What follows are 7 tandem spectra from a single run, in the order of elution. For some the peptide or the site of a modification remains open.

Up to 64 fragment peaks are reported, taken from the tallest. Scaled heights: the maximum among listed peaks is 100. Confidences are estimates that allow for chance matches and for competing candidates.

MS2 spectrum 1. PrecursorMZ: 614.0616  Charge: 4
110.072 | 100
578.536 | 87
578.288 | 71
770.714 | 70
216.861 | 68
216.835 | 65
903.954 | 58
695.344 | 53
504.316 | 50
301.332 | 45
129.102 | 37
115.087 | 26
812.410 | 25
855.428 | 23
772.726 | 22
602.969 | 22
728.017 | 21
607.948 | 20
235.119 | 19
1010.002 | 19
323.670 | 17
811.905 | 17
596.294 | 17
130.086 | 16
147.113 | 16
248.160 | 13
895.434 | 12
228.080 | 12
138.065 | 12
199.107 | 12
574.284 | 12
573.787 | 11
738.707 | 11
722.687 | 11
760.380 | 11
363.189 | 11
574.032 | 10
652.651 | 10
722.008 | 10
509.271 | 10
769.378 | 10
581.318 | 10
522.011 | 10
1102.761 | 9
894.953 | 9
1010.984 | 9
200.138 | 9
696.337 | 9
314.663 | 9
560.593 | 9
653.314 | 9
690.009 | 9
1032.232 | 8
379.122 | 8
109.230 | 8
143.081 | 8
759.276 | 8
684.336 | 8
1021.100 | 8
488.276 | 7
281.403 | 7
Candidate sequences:
1. HPAKPDPSGECNPDLRLRGHQK with an M+1 precursor [very likely, 90%]
Organism: Mus musculus; Observed mass: 2452.217 Da (M+1 peak)
Peak annotations:
110.072	immonium H
129.102	y(1)-H2O
130.086	y(1)-NH3
147.113	y(1)
235.119	b(2)
314.663	b(6)-H2O++
323.670	b(6)++
363.189	b(7)-H2O++
504.316	y(8)++
509.271	internal-PAKPD
602.969	y(16)+++
769.378	b(21)+++
811.905	y(14)++
812.410	b(8)-H2O
855.428	y(15)++
894.953	y(16)-H2O++
895.434	y(16)-NH3++
903.954	y(16)++
1010.002	y(18)++

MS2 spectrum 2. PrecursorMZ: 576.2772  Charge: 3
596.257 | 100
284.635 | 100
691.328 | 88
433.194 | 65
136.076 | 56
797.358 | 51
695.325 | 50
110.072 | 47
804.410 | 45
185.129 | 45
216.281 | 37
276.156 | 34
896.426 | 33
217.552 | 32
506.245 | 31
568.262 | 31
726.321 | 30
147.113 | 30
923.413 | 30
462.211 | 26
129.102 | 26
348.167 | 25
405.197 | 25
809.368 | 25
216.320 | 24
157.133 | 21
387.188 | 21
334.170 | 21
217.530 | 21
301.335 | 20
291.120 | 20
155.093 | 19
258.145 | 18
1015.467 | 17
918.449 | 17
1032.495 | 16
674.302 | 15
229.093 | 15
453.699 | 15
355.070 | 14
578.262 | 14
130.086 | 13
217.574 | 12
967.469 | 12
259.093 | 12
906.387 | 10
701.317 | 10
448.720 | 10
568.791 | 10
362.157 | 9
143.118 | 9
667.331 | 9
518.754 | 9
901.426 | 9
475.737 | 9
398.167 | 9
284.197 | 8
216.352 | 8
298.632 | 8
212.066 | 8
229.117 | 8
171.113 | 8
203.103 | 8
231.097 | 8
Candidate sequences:
1. HH[Oxidation]AAYVNNLNATEEK [toss-up, 45%]
2. H[Oxidation]HAAYVNNLNATEEK [long shot, 30%]
Same sequence; the site is what is uncertain.
Observed mass: 1725.810 Da
Peak annotations (best match):
110.072	immonium H
129.102	y(1)-H2O
130.086	y(1)-NH3
136.076	immonium Y
147.113	y(1)
203.103	y(3)++
229.093	internal-NN
231.097	internal-TE
258.145	y(2)-H2O
259.093	internal-EE
276.156	y(2)
291.120	b(2)
298.632	b(5)++
348.167	b(6)++
362.157	b(3)
387.188	y(3)-H2O
405.197	y(3)
433.194	b(4)
453.699	b(8)-NH3++
462.211	b(8)++
506.245	y(4)
518.754	b(9)++
568.262	a(5)
596.257	b(5)
667.331	a(6)
674.302	y(6)-NH3
691.328	y(6)
695.325	b(6)
804.410	y(7)
809.368	b(7)
901.426	y(8)-NH3
906.387	b(8)-NH3
918.449	y(8)
923.413	b(8)
1015.467	y(9)-NH3
1032.495	y(9)

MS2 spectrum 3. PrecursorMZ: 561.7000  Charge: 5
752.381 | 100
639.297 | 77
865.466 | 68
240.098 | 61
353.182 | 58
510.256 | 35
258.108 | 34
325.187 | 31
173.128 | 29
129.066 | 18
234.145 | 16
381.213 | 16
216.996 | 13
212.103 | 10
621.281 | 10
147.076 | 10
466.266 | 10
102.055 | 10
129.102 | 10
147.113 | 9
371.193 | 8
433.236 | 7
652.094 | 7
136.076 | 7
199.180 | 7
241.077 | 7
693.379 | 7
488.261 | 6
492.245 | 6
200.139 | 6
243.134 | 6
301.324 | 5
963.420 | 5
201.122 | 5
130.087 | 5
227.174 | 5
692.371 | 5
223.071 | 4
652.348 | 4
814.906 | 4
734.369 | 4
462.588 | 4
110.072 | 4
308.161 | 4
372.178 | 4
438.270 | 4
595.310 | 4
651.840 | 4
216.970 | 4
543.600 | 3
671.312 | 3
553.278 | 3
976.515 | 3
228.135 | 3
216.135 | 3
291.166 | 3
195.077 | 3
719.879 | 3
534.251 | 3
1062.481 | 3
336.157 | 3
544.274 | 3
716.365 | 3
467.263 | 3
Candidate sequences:
1. SLNIVHRDIKPENLLVYEHQDGSK [very likely, 90%]
Organism: Mus musculus; Observed mass: 2803.464 Da
Peak annotations:
102.055	immonium E
110.072	immonium H
129.102	y(1)-H2O
130.087	y(1)-NH3
136.076	immonium Y
147.113	y(1)
173.128	a(2)
201.122	b(2)
216.135	y(2)-H2O
234.145	y(2)
291.166	y(3)
336.157	y(6)++
534.251	y(5)
543.600	y(14)+++
671.312	y(6)
693.379	b(12)-NH3++
814.906	y(14)++
963.420	y(8)
1062.481	y(9)

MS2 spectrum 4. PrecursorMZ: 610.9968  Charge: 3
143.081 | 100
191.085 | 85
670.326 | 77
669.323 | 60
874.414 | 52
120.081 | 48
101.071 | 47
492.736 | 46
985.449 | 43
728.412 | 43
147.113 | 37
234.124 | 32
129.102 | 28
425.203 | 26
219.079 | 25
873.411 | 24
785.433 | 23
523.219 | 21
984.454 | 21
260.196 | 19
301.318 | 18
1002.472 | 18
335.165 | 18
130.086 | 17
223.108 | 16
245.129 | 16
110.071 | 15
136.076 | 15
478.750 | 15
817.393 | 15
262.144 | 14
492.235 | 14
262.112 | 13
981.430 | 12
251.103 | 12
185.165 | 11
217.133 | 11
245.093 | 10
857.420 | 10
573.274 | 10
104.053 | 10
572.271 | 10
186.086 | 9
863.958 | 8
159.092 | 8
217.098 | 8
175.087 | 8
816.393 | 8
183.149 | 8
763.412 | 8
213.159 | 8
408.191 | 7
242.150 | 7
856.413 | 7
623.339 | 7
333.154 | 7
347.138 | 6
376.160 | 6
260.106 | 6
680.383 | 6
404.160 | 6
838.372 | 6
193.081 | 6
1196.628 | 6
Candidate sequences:
1. NFNPIISRNDITGELK [very likely, 85%]
Organism: Mus musculus; Observed mass: 1829.969 Da
Peak annotations:
120.081	immonium F
129.102	y(1)-H2O
130.086	y(1)-NH3
147.113	y(1)
234.124	a(2)
245.093	b(2)-NH3
260.196	y(2)
376.160	b(3)
623.339	y(11)++
728.412	y(13)++
785.433	y(14)++

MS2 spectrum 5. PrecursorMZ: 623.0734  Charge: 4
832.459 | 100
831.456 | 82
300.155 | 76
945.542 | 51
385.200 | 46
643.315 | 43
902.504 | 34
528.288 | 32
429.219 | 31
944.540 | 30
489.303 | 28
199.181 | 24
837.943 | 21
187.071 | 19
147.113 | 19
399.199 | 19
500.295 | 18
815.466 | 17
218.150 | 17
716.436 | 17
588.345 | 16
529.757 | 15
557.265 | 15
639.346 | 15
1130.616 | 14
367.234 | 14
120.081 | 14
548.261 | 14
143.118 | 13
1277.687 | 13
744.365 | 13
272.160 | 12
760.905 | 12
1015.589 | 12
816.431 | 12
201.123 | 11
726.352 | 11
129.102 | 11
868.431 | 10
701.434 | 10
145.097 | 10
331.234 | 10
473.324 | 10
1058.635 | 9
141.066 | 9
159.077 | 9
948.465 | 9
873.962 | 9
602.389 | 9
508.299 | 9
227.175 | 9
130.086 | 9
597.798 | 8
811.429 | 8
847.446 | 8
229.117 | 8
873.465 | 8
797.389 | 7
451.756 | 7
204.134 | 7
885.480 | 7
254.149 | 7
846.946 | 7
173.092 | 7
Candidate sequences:
1. RGTGGVDT[Dehydrated]AATGSVFDISNLDRLGK [long shot, 25%]
Observed mass: 2488.264 Da
Peak annotations:
120.081	immonium F
129.102	y(1)-H2O
130.086	y(1)-NH3
147.113	y(1)
204.134	y(2)
399.199	b(9)++
429.219	b(5)
451.756	y(8)++
500.295	a(6)
508.299	y(9)++
528.288	b(6)
548.261	b(13)-H2O++
557.265	b(13)++
588.345	y(5)
597.798	b(14)-H2O++
639.346	y(11)++
643.315	b(7)
701.434	y(6)
726.352	b(8)
760.905	y(14)++
797.389	b(9)
811.429	y(15)++
815.466	y(7)
837.943	y(16)-H2O++
846.946	y(16)++
847.446	y(16)++ M+1
868.431	b(10)
873.465	y(17)-H2O++
873.962	y(17)-H2O++ M+1
885.480	y(8)-NH3
902.504	y(8)
1015.589	y(9)
1130.616	y(10)
1277.687	y(11)

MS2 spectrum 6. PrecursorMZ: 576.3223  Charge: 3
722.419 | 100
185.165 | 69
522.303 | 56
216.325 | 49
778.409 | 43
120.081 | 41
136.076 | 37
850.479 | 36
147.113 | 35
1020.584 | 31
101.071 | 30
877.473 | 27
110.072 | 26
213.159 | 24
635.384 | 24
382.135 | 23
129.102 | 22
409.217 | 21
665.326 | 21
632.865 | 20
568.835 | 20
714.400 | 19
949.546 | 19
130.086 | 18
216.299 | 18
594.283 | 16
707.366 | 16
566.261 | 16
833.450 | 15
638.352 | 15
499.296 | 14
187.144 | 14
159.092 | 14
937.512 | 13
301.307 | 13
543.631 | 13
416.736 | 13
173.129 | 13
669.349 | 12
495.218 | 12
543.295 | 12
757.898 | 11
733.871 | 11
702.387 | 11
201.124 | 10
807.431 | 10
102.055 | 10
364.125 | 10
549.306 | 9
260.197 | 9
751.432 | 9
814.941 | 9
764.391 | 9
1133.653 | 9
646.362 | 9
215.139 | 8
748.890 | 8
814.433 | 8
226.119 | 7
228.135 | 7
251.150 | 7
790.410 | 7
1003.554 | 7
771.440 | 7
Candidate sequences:
1. LVEDHLAVQSLIRAY [near certain, 99%]
Observed mass: 1725.945 Da
Peak annotations:
101.071	immonium Q
102.055	immonium E
110.072	immonium H
136.076	immonium Y
173.129	internal-SL-CO
185.165	a(2)
201.124	internal-SL
213.159	b(2)
228.135	internal-VQ
251.150	internal-HL
364.125	internal-EDH-H2O
382.135	internal-EDH
409.217	y(3)
416.736	y(7)-H2O++
495.218	internal-EDHL
522.303	y(4)
594.283	b(5)
635.384	y(5)
707.366	b(6)
722.419	y(6)
748.890	y(13)-H2O++
757.898	y(13)++
778.409	b(7)
807.431	y(14)++
833.450	y(7)-NH3
850.479	y(7)
877.473	b(8)
949.546	y(8)
1003.554	y(9)-NH3
1020.584	y(9)
1133.653	y(10)

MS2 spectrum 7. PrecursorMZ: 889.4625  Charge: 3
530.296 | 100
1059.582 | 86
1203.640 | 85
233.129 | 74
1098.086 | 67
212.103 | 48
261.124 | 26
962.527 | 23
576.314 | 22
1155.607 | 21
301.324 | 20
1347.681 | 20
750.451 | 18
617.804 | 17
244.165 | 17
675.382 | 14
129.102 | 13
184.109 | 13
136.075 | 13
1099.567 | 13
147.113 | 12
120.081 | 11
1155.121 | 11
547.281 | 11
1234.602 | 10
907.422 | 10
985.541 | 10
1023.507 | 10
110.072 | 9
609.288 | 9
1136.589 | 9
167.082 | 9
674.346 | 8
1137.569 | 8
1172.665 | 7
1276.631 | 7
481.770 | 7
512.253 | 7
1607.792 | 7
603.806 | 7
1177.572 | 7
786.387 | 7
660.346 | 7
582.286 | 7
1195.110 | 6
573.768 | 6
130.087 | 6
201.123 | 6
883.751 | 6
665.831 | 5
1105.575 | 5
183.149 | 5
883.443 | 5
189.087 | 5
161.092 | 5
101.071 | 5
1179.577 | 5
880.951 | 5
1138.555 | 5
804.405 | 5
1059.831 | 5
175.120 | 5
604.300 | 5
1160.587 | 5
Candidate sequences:
1. PYPNPEAARAANNGALPPDLSYIVR [very likely, 90%]
Organism: Mus musculus; Observed mass: 2665.366 Da
Peak annotations:
136.075	immonium Y
175.120	y(1)
184.109	internal-PN-CO
201.123	internal-LS
212.103	internal-PN
233.129	a(2)
261.124	b(2)
481.770	y(8)++
530.296	y(9)++
617.804	b(12)-H2O++
750.451	y(6)
804.405	b(16)++
883.443	precursor-H2O+++
962.527	y(8)
1059.582	y(9)
1098.086	y(21)++
1138.555	b(11)
1155.121	y(22)++
1172.665	y(10)
1195.110	y(23)-NH3++
1203.640	y(23)++
1234.602	b(12)-H2O
1276.631	y(24)-NH3++
1607.792	b(16)

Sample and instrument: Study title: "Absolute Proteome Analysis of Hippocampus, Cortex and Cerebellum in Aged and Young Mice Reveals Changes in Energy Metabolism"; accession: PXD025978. Organism of origin: Mus musculus. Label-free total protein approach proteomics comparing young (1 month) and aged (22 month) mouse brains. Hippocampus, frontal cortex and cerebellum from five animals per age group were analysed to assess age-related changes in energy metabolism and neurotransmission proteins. Sample conditions: strain: C57BL/10J; extract: SDS lysate, MED FASP LysC and trypsin digest. The protein sample was treated with trypsin for digestion. Fragmentation: HCD; instrument: Q Exactive HF.